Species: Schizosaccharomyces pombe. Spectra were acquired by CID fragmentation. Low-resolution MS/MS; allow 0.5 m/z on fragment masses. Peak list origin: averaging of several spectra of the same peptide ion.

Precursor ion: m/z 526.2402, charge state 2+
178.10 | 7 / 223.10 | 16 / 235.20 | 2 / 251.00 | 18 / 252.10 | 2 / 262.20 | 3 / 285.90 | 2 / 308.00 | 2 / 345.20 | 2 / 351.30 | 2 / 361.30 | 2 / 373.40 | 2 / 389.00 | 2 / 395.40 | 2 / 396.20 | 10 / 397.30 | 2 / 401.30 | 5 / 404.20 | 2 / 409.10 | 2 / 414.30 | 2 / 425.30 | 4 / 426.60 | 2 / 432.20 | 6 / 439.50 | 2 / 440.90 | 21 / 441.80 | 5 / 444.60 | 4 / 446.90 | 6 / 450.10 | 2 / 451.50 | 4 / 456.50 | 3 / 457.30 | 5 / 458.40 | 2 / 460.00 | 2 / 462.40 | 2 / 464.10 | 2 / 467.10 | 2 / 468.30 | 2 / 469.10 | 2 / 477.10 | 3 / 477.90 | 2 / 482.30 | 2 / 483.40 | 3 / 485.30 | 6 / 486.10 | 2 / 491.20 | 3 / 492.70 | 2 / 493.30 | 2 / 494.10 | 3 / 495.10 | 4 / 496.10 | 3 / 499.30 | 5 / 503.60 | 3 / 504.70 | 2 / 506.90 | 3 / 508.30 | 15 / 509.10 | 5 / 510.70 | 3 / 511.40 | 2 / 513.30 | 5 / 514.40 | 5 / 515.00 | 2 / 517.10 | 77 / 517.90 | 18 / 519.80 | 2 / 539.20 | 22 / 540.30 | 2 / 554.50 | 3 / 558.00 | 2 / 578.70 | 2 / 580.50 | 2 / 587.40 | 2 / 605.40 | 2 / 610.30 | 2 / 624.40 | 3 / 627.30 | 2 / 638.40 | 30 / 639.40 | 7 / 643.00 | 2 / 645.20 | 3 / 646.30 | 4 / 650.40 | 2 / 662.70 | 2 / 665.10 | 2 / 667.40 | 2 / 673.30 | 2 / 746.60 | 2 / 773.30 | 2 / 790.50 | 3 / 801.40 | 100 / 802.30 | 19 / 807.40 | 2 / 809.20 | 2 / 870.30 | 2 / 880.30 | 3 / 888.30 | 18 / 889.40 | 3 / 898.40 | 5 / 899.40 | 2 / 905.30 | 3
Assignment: YSYVNYDK (confidence 0.99)
Mods: none
Elemental formula: C49H66N10O16
Theoretical neutral mass: 1050.4658 Da
Backbone bonds with an ion: 6 of 7
Protein's organism: Schizosaccharomyces pombe
What each peak is: y2 262.20; y3 425.30; y4 539.20; y5 638.40; y6 801.40; b2 251.00; b4 513.30; b5 627.30; b7 905.30; y7-H2O 870.30; b3-H2O 396.20; a2 223.10; y7 or b7-NH3 888.30; prec-H2O^2+ 517.10; b3-H2O isotope 397.30; y4 isotope 540.30; y5 isotope 639.40; y6 isotope 802.30